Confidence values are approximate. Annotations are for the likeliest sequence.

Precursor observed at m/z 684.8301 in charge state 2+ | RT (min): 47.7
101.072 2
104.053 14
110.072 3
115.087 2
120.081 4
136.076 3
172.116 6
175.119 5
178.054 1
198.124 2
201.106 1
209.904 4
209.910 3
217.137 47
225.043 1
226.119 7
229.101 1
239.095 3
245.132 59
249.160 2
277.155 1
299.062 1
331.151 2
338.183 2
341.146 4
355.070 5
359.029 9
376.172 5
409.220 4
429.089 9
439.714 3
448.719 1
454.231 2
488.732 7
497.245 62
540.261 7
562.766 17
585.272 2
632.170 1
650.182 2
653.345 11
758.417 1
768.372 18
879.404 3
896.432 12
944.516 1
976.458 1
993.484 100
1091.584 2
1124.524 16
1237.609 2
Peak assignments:
993.484 → y8
497.245 → y8++
245.132 → b2
217.137 → a2
768.372 → y6
562.766 → y9++
1124.524 → y9
104.053 → immonium M
896.432 → y7
653.345 → y5
540.261 → y4
226.119 → int(PQ)
488.732 → y8-NH3++
175.119 → y1
376.172 → b3
341.146 → int(PQD)
409.220 → y3
439.714 → y7-H2O++
136.076 → immonium Y
879.404 → y7-NH3
585.272 → int(PQDIM)
101.072 → immonium Q
454.231 → int(PQDI)
1237.609 → y10
338.183 → y2
198.124 → int(PQ-CO)
229.101 → int(MP)
976.458 → y8-NH3
448.719 → y7++
201.106 → int(MP-CO)
Match: MLMPQDIMAYR
Reliability: very high, 99%
Other candidates: none in contention
Modifications: none
Mass error: +4.1 ppm
Cleavages seen: 10 of 10
From protein: B-cell lymphoma 6 protein (BCL6, P41182)
Residues: 148-158
Stretches of unproven order: none

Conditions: The sample derives from Homo sapiens. Sample details: strain: U2OS; material: cells; method: Q Exactive HF; fraction: F5. Digestion of the proteins employed trypsin. Dissociation method: HCD.